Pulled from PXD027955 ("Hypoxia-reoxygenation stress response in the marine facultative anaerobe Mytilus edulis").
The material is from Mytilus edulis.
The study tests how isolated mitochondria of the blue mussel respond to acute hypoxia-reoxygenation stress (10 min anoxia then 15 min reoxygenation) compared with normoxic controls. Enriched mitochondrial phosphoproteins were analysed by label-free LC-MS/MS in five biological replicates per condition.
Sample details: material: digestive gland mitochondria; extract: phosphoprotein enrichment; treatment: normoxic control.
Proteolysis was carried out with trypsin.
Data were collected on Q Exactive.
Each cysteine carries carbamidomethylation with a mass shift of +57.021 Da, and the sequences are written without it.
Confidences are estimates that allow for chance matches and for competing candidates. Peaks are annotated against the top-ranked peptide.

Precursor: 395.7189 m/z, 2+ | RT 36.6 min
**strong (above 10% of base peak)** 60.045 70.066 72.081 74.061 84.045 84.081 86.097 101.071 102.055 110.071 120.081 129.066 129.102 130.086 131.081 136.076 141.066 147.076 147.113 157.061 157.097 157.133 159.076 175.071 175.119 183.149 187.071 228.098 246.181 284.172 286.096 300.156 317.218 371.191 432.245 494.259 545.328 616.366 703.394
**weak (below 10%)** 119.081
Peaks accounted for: 147.113 -> y(1) | 246.181 -> y(2) | 317.218 -> y(3) | 432.245 -> y(4) | 545.328 -> y(5) | 616.366 -> y(6) | 703.394 -> y(7) | 175.071 -> b(2) | 129.102 -> y(1)-H2O | 130.086 -> y(1)-NH3 | 157.061 -> b(2)-H2O | 228.098 -> b(3)-H2O | 60.045 -> a(1) | 147.076 -> a(2) | 131.081 -> internal SA-CO | 141.066 -> internal SA-H2O | 159.076 -> internal SA | 187.071 -> internal DA | 300.156 -> internal ALD | 371.191 -> internal ALDA | 72.081 -> V immonium | 84.081 -> K-NH3 immonium | 86.097 -> L/I immonium
Sequence: SSALDAVK (0.99)
Mods: none | Theoretical neutral mass: 789.4232 Da | Bonds covered: 7 of 7 | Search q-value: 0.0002 | Precursor neutral mass: 789.423 Da